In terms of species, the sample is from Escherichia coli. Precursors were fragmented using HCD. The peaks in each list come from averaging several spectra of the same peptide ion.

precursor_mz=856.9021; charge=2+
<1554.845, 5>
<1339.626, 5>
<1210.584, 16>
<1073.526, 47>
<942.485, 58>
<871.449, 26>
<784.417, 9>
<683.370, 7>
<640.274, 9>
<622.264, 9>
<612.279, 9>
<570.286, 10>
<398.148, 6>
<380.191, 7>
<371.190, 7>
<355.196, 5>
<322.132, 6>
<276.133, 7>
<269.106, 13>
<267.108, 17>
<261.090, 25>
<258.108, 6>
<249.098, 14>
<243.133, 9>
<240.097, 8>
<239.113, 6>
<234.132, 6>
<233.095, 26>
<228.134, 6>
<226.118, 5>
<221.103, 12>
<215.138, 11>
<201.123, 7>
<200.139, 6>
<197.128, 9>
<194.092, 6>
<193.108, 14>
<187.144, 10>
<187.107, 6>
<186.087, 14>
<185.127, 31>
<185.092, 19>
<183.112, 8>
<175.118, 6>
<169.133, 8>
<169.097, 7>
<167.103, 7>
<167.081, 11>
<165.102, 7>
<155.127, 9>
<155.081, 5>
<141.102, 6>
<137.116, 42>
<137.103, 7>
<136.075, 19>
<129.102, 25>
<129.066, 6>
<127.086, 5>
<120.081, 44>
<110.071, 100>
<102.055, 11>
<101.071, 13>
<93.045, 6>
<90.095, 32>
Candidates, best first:
1) EMLEHMASTLAQGER[+10.0083], probability 99%
PTMs: a heavy SILAC label on R15
Molecular formula: C63[13C]6H115N17[15N]4O25S2
Calculated monoisotopic mass: 1711.7897 Da
Matched intensity: 58%
Protein match: Integration host factor subunit beta (ihfB, P0A6Y1)
Protein positions: 28-42
Annotation:
101.071  imm. Q
102.055  a1
110.071  imm. H
185.127  y1
186.087  QG internal
187.144  TL-CO internal
197.128  TL-H2O internal
215.138  TL internal
233.095  a2
239.113  EH-CO internal
243.133  LE internal
249.098  EH-H2O internal
261.090  b2
267.108  EH internal
269.106  HM internal
371.190  y3
380.191  LEH internal
398.148  EHM internal
570.286  y5
612.279  a5
622.264  b5-H2O
640.274  b5
683.370  y6
784.417  y7
871.449  y8
942.485  y9
1073.526  y10
1210.584  y11
1339.626  y12